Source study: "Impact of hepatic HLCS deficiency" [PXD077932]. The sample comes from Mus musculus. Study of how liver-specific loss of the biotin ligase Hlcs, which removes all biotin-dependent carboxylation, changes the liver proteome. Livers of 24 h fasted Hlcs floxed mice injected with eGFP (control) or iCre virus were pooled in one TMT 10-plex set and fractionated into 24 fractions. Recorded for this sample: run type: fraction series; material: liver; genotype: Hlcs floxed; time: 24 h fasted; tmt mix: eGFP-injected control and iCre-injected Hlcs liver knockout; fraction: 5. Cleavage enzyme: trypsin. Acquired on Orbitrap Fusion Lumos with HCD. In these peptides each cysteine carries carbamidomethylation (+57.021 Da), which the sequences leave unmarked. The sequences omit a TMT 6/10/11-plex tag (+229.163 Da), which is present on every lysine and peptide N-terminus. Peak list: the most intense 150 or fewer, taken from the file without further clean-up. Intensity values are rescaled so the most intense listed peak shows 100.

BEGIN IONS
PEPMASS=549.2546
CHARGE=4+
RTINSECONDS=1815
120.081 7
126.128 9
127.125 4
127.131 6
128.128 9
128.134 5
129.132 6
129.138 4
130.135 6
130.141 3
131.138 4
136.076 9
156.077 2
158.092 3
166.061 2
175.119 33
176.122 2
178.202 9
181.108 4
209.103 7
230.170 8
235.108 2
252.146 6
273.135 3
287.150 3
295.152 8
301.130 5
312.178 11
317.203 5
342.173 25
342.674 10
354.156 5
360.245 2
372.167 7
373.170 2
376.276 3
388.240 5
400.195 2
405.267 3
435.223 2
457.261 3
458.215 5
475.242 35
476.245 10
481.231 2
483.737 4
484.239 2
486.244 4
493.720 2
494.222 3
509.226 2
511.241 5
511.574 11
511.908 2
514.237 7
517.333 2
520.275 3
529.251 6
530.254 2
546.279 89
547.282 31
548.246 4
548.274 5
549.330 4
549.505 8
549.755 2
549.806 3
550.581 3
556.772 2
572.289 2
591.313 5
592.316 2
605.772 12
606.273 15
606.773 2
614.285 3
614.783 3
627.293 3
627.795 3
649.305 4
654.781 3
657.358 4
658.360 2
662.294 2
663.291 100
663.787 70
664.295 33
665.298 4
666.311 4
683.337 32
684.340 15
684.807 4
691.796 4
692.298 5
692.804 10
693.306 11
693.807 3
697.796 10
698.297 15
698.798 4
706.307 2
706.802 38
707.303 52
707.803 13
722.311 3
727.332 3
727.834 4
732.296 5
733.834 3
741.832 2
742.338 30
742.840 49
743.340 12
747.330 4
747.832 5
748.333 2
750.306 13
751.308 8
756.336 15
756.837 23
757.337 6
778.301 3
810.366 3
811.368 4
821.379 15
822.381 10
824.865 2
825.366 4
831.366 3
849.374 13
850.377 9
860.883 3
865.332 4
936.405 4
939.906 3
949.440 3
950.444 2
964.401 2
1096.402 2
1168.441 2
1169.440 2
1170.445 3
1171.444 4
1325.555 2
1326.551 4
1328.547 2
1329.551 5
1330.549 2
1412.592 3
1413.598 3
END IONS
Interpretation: SACDFREDDSVHAYHR
Probability correct: 99%
Could also be: n/a
Mods: only the fixed ones; Chemical formula: C89[13C]4H137N28[15N]O31S; Calculated monoisotopic mass: 2192.9861 Da; Bonds covered: 13 of 15; From protein: Endonuclease G, mitochondrial (Endog, O08600); Position in protein: 108-123; Organism: Mus musculus; Observed mass: 2192.989 Da; Order not shown by the fragments: C3-D4, E7-D8
Assigned peaks: 120.081 is imm(F), 126.128 is reporter ion, 127.125 is reporter ion, 127.131 is reporter ion, 128.128 is reporter ion, 128.134 is reporter ion, 129.132 is reporter ion, 129.138 is reporter ion, 130.135 is reporter ion, 130.141 is reporter ion, 131.138 is reporter ion, 136.076 is imm(Y), 158.092 is y1-NH3, 175.119 is y1, 176.122 is y1 13C, 181.108 is int HA-CO, 209.103 is int HA, 230.170 is whole tag, 235.108 is int AY, 273.135 is int YH-CO, 295.152 is y2-NH3, 301.130 is int YH, 312.178 is y2, 317.203 is b1, 342.173 is y5++, 342.674 is y5++ 13C, 360.245 is a2, 372.167 is int HAY, 373.170 is int HAY 13C, 388.240 is b2, 435.223 is y7++, 458.215 is y3-NH3, 475.242 is y3, 476.245 is y3 13C, 483.737 is b6++, 484.239 is b6++ 13C, 509.226 is int HAYH, 511.241 is y12+++, 520.275 is a3, 529.251 is y4-NH3, 530.254 is y4-NH3 13C, 546.279 is y4, 547.282 is y4 13C, 548.246 is int DFRE, 605.772 is b8++, 606.273 is b8++ 13C, 606.773 is b8++ 13C2, 663.291 is b4, 664.295 is b4 13C, 665.298 is b4 13C2, 666.311 is y5-NH3, 683.337 is y5, 684.340 is y5 13C, 697.796 is b10-H2O++, 698.297 is b10-H2O++ 13C, 698.798 is b10-H2O++ 13C2, 706.802 is b10++, 707.303 is b10++ 13C, 707.803 is b10++ 13C2, 747.330 is b11-H2O++, 747.832 is b11-H2O++ 13C, 748.333 is b11-H2O++ 13C2, 756.336 is b11++, 756.837 is b11++ 13C, 757.337 is b11++ 13C2, 810.366 is b5, 824.865 is b12++, 825.366 is b12++ 13C, 949.440 is b6-NH3, 950.444 is b6-NH3 13C, 1325.555 is b9, 1412.592 is b10, 1413.598 is b10 13C